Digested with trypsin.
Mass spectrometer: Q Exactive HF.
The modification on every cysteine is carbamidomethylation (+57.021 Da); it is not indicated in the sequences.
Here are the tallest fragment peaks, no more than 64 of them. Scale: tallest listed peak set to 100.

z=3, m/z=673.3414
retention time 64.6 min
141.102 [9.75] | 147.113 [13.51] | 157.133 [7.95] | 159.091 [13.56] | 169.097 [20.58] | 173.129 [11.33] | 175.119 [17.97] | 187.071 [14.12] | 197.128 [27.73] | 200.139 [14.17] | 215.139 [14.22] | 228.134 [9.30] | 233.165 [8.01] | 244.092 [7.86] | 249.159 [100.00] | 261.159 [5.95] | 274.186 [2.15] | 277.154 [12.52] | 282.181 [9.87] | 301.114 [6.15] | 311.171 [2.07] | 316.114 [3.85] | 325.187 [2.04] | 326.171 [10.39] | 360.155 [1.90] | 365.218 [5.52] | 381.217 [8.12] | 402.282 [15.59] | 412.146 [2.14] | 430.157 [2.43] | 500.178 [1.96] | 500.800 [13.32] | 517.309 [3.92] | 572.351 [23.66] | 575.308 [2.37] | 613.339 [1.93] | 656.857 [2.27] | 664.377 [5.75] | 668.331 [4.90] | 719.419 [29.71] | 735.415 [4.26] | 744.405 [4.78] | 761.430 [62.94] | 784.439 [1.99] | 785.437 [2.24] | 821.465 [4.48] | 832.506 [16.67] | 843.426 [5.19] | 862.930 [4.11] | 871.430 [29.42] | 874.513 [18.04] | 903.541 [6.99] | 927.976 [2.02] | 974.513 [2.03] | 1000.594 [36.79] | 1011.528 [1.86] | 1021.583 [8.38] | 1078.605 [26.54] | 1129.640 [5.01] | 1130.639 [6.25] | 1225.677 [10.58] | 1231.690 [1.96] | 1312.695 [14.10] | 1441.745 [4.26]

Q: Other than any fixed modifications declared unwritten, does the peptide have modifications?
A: No modification to report.

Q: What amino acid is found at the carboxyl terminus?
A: It is arginine (R).

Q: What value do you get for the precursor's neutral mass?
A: 2017.002 Da, the result of (m/z minus 1.00728) times 3.

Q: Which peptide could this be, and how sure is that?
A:
1) YIGGGEESFGFLPFDKVR [99%]

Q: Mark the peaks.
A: y1 175.119; internal-GE 187.071; internal-IGG 228.134; internal-FL-CO 233.165; internal-GGE 244.092; a2 249.159; internal-FL 261.159; y2 274.186; b2 277.154; internal-GGGE 301.114; internal-GEE 316.114; internal-PFD 360.155; y6²⁺ 381.217; y3 402.282; y4 517.309; y10²⁺ 613.339; y11²⁺ 656.857; y5 664.377; y6-NH3 744.405; y6 761.430; y16²⁺ 871.430; y7 874.513; y17²⁺ 927.976; y8 1021.583; y9 1078.605; y10 1225.677; y11 1312.695; y12 1441.745

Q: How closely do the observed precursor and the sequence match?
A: The error is +3.9 ppm, given a calculated m/z of 673.3388.

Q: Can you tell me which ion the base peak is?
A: That's a2 at m/z 249.159, in other words the first 2 residues (YI), charge 1+, minus CO.

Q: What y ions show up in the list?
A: y1, y2, y3, y4, y5, y6, y7, y8, y9, y10, y11, y12, y16 and y17.

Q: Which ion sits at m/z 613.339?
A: m/z 613.339: y10²⁺, the last 10 residues (FGFLPFDKVR), charge 2+.